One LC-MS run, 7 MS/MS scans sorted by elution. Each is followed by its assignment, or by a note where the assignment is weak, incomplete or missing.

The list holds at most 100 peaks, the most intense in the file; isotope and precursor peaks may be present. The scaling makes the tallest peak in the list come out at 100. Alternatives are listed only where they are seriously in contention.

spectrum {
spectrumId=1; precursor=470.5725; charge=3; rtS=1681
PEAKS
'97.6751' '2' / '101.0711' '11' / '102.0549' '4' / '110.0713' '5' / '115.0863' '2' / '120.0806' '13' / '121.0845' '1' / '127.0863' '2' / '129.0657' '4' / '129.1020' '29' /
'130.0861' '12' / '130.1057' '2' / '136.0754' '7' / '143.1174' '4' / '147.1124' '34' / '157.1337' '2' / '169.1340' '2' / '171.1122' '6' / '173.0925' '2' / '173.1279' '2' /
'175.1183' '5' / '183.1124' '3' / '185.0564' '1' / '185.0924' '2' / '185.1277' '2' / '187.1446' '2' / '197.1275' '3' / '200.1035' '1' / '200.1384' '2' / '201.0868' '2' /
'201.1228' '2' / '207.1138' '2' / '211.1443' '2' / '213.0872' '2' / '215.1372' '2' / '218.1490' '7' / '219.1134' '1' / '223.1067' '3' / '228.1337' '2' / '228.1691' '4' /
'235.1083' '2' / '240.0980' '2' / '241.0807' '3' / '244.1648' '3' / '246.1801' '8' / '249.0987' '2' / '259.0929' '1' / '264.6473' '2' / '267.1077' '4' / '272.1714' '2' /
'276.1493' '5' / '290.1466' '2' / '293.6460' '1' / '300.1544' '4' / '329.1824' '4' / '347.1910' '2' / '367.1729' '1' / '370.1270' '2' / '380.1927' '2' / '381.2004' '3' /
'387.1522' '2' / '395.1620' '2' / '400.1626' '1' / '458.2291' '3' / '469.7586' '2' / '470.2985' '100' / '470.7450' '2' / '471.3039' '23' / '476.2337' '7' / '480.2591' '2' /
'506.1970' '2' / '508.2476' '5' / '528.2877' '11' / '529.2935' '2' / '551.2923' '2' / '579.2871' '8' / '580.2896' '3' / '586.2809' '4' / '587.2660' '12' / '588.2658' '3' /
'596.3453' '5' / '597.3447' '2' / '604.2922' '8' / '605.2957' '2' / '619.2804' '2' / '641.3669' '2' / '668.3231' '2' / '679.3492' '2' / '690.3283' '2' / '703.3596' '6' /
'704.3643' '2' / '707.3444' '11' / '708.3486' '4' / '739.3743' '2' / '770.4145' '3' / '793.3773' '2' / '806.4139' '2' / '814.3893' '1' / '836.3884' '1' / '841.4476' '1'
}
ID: not identified

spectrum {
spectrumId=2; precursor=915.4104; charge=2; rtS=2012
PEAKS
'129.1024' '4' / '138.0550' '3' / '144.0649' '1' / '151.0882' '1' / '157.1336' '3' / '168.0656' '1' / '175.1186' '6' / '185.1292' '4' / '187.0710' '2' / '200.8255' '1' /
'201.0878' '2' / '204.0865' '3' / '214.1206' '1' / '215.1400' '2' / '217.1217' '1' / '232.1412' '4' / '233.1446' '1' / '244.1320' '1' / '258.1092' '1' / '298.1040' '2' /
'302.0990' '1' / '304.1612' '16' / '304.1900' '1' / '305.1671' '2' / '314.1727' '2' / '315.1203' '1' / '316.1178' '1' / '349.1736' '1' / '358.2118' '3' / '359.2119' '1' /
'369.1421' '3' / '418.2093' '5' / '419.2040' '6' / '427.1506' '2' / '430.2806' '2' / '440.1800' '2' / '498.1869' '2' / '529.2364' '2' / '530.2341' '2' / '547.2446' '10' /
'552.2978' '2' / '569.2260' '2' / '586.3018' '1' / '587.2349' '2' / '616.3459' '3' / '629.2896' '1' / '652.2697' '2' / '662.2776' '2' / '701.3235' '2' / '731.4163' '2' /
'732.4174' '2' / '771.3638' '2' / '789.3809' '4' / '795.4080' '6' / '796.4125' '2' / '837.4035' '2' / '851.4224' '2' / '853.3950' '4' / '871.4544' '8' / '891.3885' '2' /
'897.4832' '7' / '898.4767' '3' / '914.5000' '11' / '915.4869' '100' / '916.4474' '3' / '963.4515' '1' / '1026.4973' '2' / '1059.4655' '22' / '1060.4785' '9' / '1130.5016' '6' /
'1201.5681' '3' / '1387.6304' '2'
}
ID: ALEEGEAAPAGTAN(+0.98)QN(+0.98)ER (confidence 70%); or ALEEGEAAPAGTAN(+0.98)Q(+0.98)NER (confidence 25%)
Too few site-determining ions to place the modification firmly.
Ion assignments for the leading candidate:
  1059.4655 y10
  304.1612 y2
  547.2446 y4
  175.1186 y1
  1130.5016 y11
  185.1292 b2
  1201.5681 y12
  157.1336 a2
  1387.6304 y14
  891.3885 y8
  314.1727 b3
  298.1040 int. EEG-H2O
  662.2776 y5
  187.0710 int. EG
  530.2341 y10 2+
  771.3638 b8
  305.1671 y2 iso1
  201.0878 int. EA
  529.2364 y4-H2O
  316.1178 int. EEG
  629.2896 b6
  258.1092 int. GEA

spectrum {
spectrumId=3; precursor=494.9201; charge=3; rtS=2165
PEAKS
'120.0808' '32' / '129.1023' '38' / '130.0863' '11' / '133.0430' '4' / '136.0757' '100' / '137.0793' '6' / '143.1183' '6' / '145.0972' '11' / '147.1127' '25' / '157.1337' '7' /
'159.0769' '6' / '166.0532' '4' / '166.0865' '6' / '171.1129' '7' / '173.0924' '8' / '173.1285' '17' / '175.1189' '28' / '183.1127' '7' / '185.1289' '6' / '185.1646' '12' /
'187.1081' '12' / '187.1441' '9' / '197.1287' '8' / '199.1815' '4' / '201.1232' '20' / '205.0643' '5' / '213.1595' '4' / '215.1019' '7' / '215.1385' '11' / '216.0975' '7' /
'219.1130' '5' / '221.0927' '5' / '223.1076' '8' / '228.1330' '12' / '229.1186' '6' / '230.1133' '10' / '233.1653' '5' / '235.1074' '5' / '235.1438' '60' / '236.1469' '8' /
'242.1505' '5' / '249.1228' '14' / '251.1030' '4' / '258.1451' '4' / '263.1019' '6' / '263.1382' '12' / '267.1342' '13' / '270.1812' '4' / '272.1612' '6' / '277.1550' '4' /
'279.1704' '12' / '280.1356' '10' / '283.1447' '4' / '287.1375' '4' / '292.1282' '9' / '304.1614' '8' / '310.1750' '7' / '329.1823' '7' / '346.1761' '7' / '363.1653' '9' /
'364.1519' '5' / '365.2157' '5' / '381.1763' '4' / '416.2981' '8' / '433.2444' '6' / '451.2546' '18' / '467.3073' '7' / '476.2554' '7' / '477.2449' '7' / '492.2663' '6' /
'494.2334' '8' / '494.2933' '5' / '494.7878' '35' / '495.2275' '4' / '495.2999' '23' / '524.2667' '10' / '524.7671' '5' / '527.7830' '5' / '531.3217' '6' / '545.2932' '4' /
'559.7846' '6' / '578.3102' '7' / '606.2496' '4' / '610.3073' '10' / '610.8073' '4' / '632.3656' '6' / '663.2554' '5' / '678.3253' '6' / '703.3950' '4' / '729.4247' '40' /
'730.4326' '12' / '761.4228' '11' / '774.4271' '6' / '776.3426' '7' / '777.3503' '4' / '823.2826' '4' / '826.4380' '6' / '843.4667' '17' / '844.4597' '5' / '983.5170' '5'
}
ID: YVTAGM(+15.99)NPTDLKR with an M+1 precursor (confidence 99%)
Ion assignments:
  136.0757 imm Y
  235.1438 a2
  729.4247 y6
  175.1189 y1
  843.4667 y7
  263.1382 b2
  730.4326 y6 iso1
  524.2667 y9 2+
  610.3073 y11 2+
  230.1133 int. TAG
  416.2981 y3
  236.1469 a2 iso1
  346.1761 b3-H2O
  329.1823 int. VTAG
  578.3102 y11-CH4SO 2+
  559.7846 y10 2+
  492.2663 y9-CH4SO 2+
  137.0793 imm Y iso1
  632.3656 y5
  272.1612 int. VTA
  531.3217 y4
  826.4380 y7-NH3
  365.2157 y6 2+
  524.7671 y9 2+ iso1
  527.7830 y10-CH4SO 2+
  610.8073 y11 2+ iso1

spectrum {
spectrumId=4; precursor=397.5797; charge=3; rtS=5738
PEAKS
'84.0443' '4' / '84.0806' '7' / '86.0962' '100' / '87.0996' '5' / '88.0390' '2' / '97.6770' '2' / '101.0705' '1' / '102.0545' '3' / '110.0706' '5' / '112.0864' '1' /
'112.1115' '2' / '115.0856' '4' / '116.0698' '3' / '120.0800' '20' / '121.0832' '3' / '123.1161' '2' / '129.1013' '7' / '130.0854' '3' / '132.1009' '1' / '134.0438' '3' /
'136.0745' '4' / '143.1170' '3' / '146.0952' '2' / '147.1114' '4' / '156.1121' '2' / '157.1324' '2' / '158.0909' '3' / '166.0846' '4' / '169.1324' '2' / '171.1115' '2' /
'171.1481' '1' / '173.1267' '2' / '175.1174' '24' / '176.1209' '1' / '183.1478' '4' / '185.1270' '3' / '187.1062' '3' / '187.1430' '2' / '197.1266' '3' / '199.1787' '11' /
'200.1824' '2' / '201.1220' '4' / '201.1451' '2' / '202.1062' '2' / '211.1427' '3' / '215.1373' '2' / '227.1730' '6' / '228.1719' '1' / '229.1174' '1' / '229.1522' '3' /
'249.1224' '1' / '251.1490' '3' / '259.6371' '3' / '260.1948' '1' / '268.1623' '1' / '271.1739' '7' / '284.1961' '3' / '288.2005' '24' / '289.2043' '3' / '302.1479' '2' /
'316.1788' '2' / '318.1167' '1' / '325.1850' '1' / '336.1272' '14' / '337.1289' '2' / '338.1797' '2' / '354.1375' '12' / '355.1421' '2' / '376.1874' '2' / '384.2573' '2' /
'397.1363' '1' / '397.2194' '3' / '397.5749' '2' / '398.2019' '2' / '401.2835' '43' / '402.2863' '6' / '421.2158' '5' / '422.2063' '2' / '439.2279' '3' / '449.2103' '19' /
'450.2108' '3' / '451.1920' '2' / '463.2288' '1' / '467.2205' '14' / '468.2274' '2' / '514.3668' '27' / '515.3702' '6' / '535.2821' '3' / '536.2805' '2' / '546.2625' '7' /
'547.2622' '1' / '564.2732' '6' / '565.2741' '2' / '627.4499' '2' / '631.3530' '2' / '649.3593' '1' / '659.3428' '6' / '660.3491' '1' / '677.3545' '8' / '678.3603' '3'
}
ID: Q(+0.98)SHLPLLIIR (confidence 99%)
Ion assignments:
  86.0962 imm L/I
  401.2835 y3
  514.3668 y4
  175.1174 y1
  288.2005 y2
  449.2103 b4-H2O
  336.1272 b3-H2O
  467.2205 b4
  354.1375 b3
  199.1787 int. LL-CO
  677.3545 b6
  271.1739 y2-NH3
  546.2625 b5-H2O
  402.2863 y3 iso1
  515.3702 y4 iso1
  227.1730 int. LL
  564.2732 b5
  659.3428 b6-H2O
  87.0996 imm L/I iso1
  110.0706 imm H
  183.1478 int. LP-CO
  102.0545 a1
  289.2043 y2 iso1
  439.2279 a4
  158.0909 y1-NH3
  450.2108 b4-H2O iso1
  678.3603 b6 iso1
  251.1490 int. HL
  211.1427 int. LP
  468.2274 b4 iso1
  627.4499 y5
  337.1289 b3-H2O iso1
  397.5749 precursor 3+
  384.2573 y3-NH3
  536.2805 a5
  338.1797 int. SHL
  201.1451 y3 2+
  355.1421 b3 iso1
  200.1824 int. LL-CO iso1
  565.2741 b5 iso1
  649.3593 a6
  176.1209 y1 iso1
  660.3491 b6-H2O iso1
  112.0864 imm R-NH3
  547.2622 b5-H2O iso1

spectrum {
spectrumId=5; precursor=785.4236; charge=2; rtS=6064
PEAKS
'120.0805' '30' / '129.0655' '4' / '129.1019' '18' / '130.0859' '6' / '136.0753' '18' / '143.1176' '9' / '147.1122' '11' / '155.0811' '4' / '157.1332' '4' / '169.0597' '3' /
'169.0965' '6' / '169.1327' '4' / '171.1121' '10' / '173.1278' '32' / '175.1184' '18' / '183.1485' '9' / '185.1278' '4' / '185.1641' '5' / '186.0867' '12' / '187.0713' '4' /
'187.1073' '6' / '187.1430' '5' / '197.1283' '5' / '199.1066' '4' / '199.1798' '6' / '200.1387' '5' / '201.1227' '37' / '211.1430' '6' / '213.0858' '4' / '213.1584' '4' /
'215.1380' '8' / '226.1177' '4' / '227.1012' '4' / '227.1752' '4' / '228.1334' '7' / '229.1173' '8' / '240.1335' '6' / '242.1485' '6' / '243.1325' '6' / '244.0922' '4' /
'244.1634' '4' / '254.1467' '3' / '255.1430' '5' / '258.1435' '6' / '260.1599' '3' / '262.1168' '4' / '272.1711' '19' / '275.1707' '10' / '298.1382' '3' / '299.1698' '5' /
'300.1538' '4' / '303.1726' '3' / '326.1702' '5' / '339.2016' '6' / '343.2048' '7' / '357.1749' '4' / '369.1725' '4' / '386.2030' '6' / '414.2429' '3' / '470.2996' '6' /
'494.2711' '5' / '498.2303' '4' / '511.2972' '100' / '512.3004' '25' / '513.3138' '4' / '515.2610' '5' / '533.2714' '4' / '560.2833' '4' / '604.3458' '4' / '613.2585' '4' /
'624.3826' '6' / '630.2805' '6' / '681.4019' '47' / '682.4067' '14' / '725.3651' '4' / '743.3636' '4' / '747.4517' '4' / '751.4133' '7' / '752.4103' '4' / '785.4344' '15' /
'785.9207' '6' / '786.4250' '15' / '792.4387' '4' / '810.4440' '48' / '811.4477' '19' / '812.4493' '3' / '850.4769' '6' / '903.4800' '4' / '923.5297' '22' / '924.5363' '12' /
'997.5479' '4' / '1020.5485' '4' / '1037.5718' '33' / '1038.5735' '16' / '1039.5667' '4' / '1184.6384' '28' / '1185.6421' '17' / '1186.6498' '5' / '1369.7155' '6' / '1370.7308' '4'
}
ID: no peptide assigned

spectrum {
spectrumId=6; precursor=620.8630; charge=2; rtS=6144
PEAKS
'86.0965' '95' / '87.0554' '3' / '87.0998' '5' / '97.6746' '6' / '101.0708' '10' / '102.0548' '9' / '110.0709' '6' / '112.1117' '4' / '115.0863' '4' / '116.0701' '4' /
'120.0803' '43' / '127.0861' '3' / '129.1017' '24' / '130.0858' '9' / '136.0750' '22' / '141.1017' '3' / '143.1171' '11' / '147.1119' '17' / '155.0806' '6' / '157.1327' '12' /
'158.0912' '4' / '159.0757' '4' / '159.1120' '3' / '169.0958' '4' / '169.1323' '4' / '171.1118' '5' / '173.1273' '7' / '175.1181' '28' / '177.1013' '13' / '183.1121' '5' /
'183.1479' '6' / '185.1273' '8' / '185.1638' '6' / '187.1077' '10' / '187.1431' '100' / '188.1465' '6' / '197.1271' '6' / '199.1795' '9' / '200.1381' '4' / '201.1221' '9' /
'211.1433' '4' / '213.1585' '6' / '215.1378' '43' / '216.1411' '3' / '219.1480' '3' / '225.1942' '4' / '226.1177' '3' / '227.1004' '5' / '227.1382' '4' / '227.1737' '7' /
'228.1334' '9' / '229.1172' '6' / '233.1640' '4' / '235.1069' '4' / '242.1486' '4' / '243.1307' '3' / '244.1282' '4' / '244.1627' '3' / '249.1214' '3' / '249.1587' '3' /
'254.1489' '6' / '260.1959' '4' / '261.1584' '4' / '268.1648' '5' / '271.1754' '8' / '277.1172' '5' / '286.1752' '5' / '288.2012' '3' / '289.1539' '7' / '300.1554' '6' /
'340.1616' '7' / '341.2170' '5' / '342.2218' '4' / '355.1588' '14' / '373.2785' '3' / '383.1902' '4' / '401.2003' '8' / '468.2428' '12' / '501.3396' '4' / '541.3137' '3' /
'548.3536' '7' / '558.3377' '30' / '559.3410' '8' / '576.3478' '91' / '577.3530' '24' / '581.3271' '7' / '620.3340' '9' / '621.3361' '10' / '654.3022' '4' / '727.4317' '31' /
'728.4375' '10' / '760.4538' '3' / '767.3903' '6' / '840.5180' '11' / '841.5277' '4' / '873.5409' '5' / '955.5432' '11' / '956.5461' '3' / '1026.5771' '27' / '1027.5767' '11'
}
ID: TLADLPQ(+0.98)QLIK (confidence 90%)
Ion assignments:
  187.1431 a2
  86.0965 imm L/I
  215.1378 b2
  727.4317 y6
  1026.5771 y9
  129.1017 y1-H2O
  147.1119 y1
  355.1588 int. PQ(+0.98)Q
  468.2428 int. LPQ(+0.98)Q
  840.5180 y7
  1027.5767 y9 iso1
  955.5432 y8
  728.4375 y6 iso1
  101.0708 imm Q
  130.0858 y1-NH3
  401.2003 b4
  581.3271 int. PQ(+0.98)QLI
  188.1465 a2 iso1
  300.1554 int. LAD
  197.1271 b2-H2O
  87.0998 imm L/I iso1
  286.1752 b3
  268.1648 b3-H2O
  260.1959 y2
  383.1902 b4-H2O
  501.3396 y4
  841.5277 y7 iso1
  956.5461 y8 iso1
  216.1411 b2 iso1
  373.2785 y3

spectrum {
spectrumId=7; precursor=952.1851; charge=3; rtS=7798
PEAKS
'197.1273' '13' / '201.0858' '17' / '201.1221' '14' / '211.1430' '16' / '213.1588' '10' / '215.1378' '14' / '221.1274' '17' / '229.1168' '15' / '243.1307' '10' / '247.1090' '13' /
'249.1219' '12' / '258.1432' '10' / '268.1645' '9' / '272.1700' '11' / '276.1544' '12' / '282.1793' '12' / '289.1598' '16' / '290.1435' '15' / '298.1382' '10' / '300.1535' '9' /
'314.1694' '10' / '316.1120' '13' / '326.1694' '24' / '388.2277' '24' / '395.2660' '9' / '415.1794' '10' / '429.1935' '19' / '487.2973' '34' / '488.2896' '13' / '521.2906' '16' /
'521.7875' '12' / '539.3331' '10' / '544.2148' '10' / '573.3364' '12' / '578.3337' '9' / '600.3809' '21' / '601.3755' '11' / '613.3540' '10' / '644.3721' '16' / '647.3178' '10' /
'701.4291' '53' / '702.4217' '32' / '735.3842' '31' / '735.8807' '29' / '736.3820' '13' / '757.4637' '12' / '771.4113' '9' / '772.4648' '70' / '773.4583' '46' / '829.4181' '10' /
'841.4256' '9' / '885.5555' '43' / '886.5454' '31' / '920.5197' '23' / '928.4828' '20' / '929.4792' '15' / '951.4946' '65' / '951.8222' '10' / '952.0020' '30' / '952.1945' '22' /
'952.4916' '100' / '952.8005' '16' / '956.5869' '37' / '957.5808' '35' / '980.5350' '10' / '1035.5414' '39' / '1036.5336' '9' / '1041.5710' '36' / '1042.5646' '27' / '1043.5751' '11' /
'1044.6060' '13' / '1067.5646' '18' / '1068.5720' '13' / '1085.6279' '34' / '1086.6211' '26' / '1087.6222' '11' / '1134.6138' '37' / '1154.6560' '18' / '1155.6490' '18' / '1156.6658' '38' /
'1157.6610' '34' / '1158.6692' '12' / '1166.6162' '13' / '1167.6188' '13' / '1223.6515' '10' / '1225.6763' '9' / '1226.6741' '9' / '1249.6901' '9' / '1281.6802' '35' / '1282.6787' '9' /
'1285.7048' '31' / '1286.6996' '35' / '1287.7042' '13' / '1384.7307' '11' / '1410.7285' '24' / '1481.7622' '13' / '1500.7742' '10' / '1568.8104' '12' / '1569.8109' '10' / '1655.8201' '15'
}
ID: VMQ(+0.98)TGKPLAIIAEDVEAEALATLVVNR with an M+2 precursor (confidence 55%); or VMQTGKPLAIIAEDVEAEALATLVVNR with an M+3 precursor (confidence 35%)
A deamidated peptide is hard to tell from a heavier isotope of the unmodified one.
Ion assignments for the leading candidate:
  772.4648 y7
  701.4291 y6
  885.5555 y8
  1156.6658 y11
  956.5869 y9
  1286.6996 y12 iso1
  1157.6610 y11 iso1
  487.2973 y4
  1085.6279 y10
  1285.7048 y12
  388.2277 y3
  600.3809 y5
  429.1935 int. IAED
  1067.5646 b21-H2O 2+
  289.1598 y2
  316.1120 int. AED
  1287.7042 y12 iso2
  1158.6692 y11 iso2
  282.1793 int. PLA
  415.1794 int. AEDV
  314.1694 int. IAE
  300.1535 int. VEA
  395.2660 int. PLAI

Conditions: Peptides were produced with trypsin as the protease. Fragmentation was carried out by HCD, with Q Exactive Plus as the instrument.